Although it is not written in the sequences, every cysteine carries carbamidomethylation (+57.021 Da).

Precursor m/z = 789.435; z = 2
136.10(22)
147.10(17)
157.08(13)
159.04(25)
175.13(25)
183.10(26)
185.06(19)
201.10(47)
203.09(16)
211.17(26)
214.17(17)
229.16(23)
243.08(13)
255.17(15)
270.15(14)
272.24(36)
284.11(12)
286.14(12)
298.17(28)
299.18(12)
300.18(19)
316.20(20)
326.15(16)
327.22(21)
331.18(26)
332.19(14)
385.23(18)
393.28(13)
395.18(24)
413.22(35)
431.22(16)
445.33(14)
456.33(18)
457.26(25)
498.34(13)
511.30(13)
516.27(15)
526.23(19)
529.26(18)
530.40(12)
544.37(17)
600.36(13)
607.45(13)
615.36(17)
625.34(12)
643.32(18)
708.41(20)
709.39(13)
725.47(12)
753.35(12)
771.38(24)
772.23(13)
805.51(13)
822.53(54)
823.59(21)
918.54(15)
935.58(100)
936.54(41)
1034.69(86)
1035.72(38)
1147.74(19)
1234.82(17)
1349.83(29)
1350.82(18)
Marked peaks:
mz,ion
175.13,y1
393.28,y3
607.45,y5
708.41,y6
822.53,y7
935.58,y8
1034.69,y9
1147.74,y10
1234.82,y11
1349.83,y12
229.16,b2
431.22,b4
544.37,b5
643.32,b6
157.08,y1-H2O
805.51,y7-NH3
918.54,y8-NH3
211.17,b2-H2O
326.15,b3-H2O
413.22,b4-H2O
526.23,b5-H2O
625.34,b6-H2O
201.10,a2
316.20,a3
516.27,a5
615.36,a6
823.59,y7 isotope
936.54,y8 isotope
1035.72,y9 isotope
1350.82,y12 isotope
Rank 1: EVDSLVLNTTLAFR (near certain, 99%)
Mods: none; Theoretical neutral mass: 1576.8461 Da; Cleavages seen: 10 of 13; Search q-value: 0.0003; Protein: RNA-editing ligase 1, mitochondrial (REL1, P86927); Position in protein: 410-423; Species: Trypanosoma brucei

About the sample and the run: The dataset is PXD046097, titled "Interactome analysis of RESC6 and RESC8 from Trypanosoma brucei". Biological source: Trypanosoma brucei. Conditions of this sample: strain: procyclic form 29-13; material: mitochondrial extract; extract: streptavidin pulldown of biotinylated proteins; genotype: RESC6-TurboID, RESC14 RNAi. For digestion, trypsin was used. Instrument: Orbitrap Fusion Lumos; fragmentation: HCD. Low-resolution MS/MS; allow 0.5 m/z on fragment masses.